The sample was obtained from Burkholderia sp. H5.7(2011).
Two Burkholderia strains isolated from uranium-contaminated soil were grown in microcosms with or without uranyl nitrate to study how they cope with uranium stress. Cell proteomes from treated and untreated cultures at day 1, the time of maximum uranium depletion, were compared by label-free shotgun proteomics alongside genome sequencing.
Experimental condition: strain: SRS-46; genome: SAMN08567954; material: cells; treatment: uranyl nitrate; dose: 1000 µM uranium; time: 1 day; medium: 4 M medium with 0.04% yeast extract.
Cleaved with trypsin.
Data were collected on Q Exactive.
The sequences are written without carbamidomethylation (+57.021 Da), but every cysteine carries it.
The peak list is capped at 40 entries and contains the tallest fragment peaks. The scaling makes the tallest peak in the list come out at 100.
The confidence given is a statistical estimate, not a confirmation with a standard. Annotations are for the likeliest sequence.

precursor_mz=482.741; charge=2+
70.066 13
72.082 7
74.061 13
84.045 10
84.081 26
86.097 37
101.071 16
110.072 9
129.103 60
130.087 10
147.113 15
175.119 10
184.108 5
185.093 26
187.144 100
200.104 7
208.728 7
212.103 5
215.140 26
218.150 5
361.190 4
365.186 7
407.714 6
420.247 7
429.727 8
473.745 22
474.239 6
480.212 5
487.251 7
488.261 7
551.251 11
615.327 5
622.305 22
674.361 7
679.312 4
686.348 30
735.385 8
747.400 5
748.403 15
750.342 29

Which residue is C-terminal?
It is lysine (K).

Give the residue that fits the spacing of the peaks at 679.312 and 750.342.
Difference 71.030, in line with alanine (A) (residue mass 71.037).

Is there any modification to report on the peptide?
Yes, specifically oxidation on M8.

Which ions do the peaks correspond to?
74.061 (a1), 84.045 (imm. Q-17), 84.081 (imm. K-17), 86.097 (imm. L/I), 101.071 (imm. Q), 129.103 (y1-18), 130.087 (y1-17), 147.113 (y1), 187.144 (a2), 200.104 (internal-AQ), 215.140 (b2), 365.186 (y3), 480.212 (y4), 487.251 (y5-64), 551.251 (y5), 679.312 (y6), 686.348 (y7-64), 750.342 (y7)

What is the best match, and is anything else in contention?
TIAQADAM[+15.9949]K [99%]

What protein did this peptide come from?
Adenylate kinase (adk, A0AA88Z8J3, Burkholderia cepacia), residues 89 to 97; number of other genes with the same peptide: 1.